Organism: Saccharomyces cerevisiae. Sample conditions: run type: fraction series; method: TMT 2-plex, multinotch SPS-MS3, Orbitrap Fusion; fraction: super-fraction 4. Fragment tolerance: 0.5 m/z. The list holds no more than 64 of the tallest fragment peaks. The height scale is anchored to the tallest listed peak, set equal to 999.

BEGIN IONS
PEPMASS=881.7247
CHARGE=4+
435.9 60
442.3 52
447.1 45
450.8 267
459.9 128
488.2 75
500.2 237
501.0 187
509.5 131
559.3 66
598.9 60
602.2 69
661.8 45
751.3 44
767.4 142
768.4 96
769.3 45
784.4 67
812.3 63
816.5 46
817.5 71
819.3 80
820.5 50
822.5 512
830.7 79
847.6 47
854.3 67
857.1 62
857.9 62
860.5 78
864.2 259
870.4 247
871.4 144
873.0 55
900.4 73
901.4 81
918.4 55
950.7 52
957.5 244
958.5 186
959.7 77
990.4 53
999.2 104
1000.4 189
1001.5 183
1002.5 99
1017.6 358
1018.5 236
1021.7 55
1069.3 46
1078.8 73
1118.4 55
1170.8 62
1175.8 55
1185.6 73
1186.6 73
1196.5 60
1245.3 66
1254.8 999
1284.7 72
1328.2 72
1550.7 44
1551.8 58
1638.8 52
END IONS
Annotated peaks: nothing assigned
Best hit: not identified
Precursor neutral mass: 3522.870 Da